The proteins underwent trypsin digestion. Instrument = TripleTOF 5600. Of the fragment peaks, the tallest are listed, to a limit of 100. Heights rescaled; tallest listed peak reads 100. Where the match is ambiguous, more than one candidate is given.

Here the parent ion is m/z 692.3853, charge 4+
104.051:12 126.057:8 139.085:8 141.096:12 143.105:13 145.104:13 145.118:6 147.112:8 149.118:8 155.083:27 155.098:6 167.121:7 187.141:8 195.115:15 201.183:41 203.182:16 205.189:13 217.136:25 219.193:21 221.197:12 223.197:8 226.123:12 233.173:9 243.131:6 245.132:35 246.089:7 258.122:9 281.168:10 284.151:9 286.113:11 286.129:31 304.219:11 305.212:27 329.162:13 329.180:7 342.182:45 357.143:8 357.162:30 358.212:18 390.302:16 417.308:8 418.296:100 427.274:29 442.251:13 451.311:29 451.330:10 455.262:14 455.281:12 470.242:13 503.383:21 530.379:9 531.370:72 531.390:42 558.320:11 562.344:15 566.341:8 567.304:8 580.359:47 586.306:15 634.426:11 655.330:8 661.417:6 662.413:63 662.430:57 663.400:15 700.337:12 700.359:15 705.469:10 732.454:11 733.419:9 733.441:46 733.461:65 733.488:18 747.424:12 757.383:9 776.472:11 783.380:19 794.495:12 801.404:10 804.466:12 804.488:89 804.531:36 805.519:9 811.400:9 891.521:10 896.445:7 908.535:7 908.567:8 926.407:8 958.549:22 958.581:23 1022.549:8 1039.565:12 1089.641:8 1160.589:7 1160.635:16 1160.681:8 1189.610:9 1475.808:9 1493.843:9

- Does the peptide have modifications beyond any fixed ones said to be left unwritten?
  Yes, this peptide has an iTRAQ 8-plex tag on the N-terminus and an iTRAQ 8-plex tag on K20.

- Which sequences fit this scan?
  #1 [iTRAQ8plex]-ILMAAPGMAIPPFIMNTLEK[iTRAQ8plex], probability 0.99

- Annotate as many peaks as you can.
  104.051  immonium M
305.212  cleaved tag
329.180  internal-NTL
342.182  internal-PPF
357.162  internal-APGM
358.212  internal-PFI
390.302  a1
418.296  b1
451.311  y1
455.262  internal-IPPF
470.242  internal-PGMAI
503.383  a2
531.390  b2
562.344  y2-H2O
580.359  y2
586.306  internal-PPFIM
634.426  a3
662.413  b3
733.461  b4
747.424  y10²⁺
776.472  y4-H2O
794.495  y4
804.488  b5
891.521  y5-NH3
908.535  y5
958.581  b7
1022.549  y6-NH3
1039.565  y6
1160.635  b9
1475.808  y10-H2O
1493.843  y10

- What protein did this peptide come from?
  Sideroflexin-1 (SFXN1, A0ABI7ZSE8), residues 249 to 268.

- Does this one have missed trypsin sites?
  It has none.

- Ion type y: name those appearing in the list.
  y1, y2, y4, y5, y6 and y10.

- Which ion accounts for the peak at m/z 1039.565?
  The peak at m/z 1039.565 is y6: the last 6 residues (MNTLEK), charge 1+.